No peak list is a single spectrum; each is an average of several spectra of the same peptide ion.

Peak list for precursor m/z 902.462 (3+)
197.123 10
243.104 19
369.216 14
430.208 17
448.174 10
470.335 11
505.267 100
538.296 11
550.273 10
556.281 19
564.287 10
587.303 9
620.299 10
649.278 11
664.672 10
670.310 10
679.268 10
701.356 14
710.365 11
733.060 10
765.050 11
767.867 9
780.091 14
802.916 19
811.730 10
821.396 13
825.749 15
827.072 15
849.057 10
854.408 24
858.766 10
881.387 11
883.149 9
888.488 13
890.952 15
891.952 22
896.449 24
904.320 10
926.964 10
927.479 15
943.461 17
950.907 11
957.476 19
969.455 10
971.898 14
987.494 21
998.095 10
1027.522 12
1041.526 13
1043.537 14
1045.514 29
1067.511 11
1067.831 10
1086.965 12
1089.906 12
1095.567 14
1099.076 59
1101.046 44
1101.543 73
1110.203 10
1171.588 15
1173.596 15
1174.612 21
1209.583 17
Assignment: MVQASVTHAGPIDNLLTHLSDPFNK
Probability: 0.90
PTMs: none
Matched intensity: 42%
What each peak is: 505.267 -> y4, 1101.543 -> b21++ isotope, 1101.046 -> b21++, 1045.514 -> y19++, 896.449 -> parent-H2O+++, 854.408 -> b8, 1174.612 -> b12-H2O, 957.476 -> y8, 430.208 -> b4, 943.461 -> b18++, 825.749 -> y23+++, 890.952 -> y16++, 1171.588 -> y10, 1043.537 -> b20++, 620.299 -> y5, 858.766 -> y24+++, 767.867 -> b15++

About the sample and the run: The biological material was derived from Zea mays. The technique used to fragment the peptides was CID.